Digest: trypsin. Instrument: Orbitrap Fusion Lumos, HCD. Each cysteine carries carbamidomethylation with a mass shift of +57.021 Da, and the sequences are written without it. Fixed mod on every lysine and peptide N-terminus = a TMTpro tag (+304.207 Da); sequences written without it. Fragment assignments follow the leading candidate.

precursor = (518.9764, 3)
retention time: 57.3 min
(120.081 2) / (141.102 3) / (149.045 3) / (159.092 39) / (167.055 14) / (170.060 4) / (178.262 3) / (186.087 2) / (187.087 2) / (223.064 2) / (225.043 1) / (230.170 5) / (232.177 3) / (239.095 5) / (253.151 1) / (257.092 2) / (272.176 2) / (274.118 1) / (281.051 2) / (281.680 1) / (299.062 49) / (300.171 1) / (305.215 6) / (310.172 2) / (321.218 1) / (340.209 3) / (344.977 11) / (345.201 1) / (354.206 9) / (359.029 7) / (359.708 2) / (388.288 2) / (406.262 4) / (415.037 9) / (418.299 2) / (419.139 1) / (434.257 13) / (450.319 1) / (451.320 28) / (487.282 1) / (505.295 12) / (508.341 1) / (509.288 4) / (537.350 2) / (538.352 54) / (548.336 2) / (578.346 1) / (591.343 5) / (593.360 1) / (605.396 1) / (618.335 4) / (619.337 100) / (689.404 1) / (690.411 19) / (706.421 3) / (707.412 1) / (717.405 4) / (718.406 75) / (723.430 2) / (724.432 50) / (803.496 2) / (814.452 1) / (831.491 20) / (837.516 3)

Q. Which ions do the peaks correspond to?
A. 159.092 imm W, 186.087 internal AN, 272.176 internal IW-28, 274.118 internal WS, 300.171 internal IW, 305.215 cleaved tag, 354.206 y3-17^2, 406.262 a1, 434.257 b1, 451.320 y1, 487.282 b2-18, 505.295 b2, 538.352 y2, 591.343 a3, 619.337 b3, 690.411 a4, 706.421 y3-18, 707.412 y3-17, 718.406 b4, 724.432 y3, 803.496 a5, 831.491 b5, 837.516 y4

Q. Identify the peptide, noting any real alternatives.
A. EANVIWSK [0.99]

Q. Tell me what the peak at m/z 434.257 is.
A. m/z 434.257, ion b1, the first residue (E), charge 1+.

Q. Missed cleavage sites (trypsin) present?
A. No, none.

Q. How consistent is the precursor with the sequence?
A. By calculation the m/z is 518.9760, which means an error of +0.7 ppm.